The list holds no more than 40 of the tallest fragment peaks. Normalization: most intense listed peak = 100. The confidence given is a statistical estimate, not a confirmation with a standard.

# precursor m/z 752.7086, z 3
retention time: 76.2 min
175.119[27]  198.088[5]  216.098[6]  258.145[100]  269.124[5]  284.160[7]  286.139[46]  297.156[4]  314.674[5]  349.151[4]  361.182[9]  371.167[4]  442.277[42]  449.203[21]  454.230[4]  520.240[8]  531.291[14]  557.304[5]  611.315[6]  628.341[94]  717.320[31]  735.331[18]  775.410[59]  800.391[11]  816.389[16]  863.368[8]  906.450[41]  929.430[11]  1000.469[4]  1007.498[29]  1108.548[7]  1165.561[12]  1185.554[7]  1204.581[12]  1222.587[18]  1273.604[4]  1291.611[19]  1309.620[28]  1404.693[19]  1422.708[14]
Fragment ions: y1 = 175.119, int(NT-H2O) = 198.088, int(NT) = 216.098, a2 = 258.145, b2 = 286.139, y6^2+ = 314.674, int(YAN) = 349.151, y3 = 361.182, b3 = 449.203, int(PGIAD) = 454.230, b4 = 520.240, y5 = 531.291, y6-NH3 = 611.315, y6 = 628.341, b6-H2O = 717.320, b6 = 735.331, y7 = 775.410, b7-H2O = 816.389, y8 = 906.450, y9 = 1007.498, y10 = 1108.548, y11 = 1165.561, y12-H2O = 1204.581, y12 = 1222.587, y13-H2O = 1291.611, y13 = 1309.620, y14-H2O = 1404.693, y14 = 1422.708
Plausible peptides: {"[+57.0215]-DLYANTVLSGGTTMFPGIADR": "very weak"}
Precursor neutral mass: 2255.104 Da

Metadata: Organism(s): Schistosoma mansoni. Experimental condition: material: esophageal fragment; time: adult, 45 days after mouse infection. Proteins were digested with trypsin.